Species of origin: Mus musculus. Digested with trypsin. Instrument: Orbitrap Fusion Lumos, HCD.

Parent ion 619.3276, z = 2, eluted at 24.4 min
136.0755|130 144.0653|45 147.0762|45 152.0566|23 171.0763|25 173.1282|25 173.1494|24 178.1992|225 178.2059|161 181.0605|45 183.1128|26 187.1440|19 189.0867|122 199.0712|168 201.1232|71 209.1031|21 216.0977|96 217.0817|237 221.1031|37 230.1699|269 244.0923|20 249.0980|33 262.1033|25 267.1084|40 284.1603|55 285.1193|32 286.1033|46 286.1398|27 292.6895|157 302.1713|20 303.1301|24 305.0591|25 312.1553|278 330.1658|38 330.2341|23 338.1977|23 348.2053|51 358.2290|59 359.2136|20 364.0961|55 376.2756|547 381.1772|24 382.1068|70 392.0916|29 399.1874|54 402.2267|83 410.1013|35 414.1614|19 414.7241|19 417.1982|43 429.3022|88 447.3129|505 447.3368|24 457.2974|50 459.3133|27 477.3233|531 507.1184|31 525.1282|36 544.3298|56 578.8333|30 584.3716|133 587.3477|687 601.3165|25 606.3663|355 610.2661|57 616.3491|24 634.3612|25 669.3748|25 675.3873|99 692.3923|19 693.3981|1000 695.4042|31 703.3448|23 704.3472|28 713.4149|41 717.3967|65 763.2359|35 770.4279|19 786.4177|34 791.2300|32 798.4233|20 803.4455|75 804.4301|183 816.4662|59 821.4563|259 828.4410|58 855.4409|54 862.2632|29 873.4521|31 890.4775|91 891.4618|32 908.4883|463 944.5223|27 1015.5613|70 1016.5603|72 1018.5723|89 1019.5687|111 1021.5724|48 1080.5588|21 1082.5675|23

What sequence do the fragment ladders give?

The neutral mass is 1236.641 Da for the 2+ precursor at m/z 619.3276.

y ladder as read from the C-terminus, with water plus a proton (19.018) as the base:
y1 376.2756: +357.2578 = K(+229.16)
y2 477.3233: +101.0477 = T
y3 606.3663: +129.0430 = E
y4 693.3981: +87.0318 = S
y5 821.4563: +128.0582 = Q
y6 908.4883: +87.0320 = S
y7 1021.5724: +113.0841 = L/I
MH+ - last y ion: 216.08 = a mass that would fit D + T, or E + S

For the b series, read from the N-terminus and start from a proton (1.007):
b2 217.0817: +216.0744 = a mass that would fit D + T, or E + S
b3 330.1658: +113.0841 = L/I
b4 417.1982: +87.0324 = S

Combined: (216.0744 Da)LSQSETK(tmt). These steps give only the mass of each gap. L is written for L/I.

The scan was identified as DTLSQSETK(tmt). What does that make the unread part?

Gap 216.0744 -> DT (216.075)
Peptide mass: 1236.640 Da (calculated).

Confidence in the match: 99%
Fragment ions: {"693.3981": "y4", "376.2756": "y1", "477.3233": "y2", "908.4883": "y6", "606.3663": "y3", "312.1553": "b3-H2O", "230.1699": "whole tag", "821.4563": "y5", "217.0817": "b2", "804.4301": "y5-NH3", "199.0712": "b2-H2O", "189.0867": "a2", "675.3873": "y4-H2O", "216.0977": "internal SQ", "890.4775": "y6-H2O", "402.2267": "y5-H2O++", "803.4455": "y5-H2O", "201.1232": "internal LS", "399.1874": "b4-H2O", "1021.5724": "y7", "417.1982": "b4", "330.1658": "b3", "285.1193": "internal SQS-H2O", "891.4618": "y6-NH3", "459.3133": "y2-H2O", "183.1128": "internal LS-H2O", "173.1282": "internal LS-CO", "303.1301": "internal SQS", "338.1977": "y4-H2O++", "302.1713": "a3"}